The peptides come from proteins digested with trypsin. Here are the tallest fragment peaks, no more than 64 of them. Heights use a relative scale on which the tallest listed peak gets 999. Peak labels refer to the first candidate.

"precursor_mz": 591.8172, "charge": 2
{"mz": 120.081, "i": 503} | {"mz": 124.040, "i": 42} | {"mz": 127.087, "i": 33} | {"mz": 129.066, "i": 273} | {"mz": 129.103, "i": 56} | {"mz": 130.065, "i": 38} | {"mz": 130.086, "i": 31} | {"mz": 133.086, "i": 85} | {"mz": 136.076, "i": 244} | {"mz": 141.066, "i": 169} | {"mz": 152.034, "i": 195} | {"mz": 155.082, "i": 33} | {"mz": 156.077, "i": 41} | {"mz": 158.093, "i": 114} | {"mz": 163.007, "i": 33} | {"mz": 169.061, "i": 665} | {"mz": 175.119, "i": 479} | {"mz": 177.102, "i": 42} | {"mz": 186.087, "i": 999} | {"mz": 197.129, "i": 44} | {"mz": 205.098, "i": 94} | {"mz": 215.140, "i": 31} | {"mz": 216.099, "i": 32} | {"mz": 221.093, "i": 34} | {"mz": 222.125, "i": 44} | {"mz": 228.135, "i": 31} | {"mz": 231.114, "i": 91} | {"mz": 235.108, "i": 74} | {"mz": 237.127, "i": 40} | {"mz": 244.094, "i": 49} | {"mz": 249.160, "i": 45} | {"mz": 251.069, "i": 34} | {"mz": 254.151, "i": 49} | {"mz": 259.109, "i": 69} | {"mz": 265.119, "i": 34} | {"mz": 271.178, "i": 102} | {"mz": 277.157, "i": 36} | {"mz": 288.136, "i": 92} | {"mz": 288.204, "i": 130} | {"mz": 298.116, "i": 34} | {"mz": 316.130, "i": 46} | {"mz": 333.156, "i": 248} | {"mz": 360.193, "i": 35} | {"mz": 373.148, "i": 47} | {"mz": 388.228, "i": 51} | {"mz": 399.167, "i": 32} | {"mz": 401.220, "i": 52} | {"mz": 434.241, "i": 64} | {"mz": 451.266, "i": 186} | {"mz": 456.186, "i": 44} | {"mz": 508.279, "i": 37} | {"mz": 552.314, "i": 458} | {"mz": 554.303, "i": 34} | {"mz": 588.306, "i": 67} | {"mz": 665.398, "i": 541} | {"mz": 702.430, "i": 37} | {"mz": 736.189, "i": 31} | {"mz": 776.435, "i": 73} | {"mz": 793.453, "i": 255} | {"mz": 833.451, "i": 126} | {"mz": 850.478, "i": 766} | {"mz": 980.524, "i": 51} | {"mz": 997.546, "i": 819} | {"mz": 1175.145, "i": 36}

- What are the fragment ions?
  120.081 → immonium F
136.076 → immonium Y
158.093 → a2
169.061 → b2-NH3
175.119 → y1
177.102 → FG-CO internal
186.087 → b2
197.129 → LT-H2O internal
205.098 → FG internal
215.140 → LT internal
249.160 → YL-CO internal
265.119 → TY internal
271.178 → y2-NH3
277.157 → YL internal
288.204 → y2
316.130 → b3-NH3
333.156 → b3
373.148 → b4-NH3
388.228 → y6-H2O++
434.241 → y3-NH3
451.266 → y3
552.314 → y4
554.303 → y9-H2O++
665.398 → y5
776.435 → y6-NH3
793.453 → y6
833.451 → y7-NH3
850.478 → y7
980.524 → y8-NH3
997.546 → y8

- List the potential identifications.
  GQFGQLTYLR
Match probability: 0.99

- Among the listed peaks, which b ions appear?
  b2 and b3.

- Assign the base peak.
  At m/z 186.087 the ion is b2, which denotes the first 2 residues (GQ), charge 1+.

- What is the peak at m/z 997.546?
  The ion y8 accounts for m/z 997.546: the last 8 residues (FGQLTYLR), charge 1+.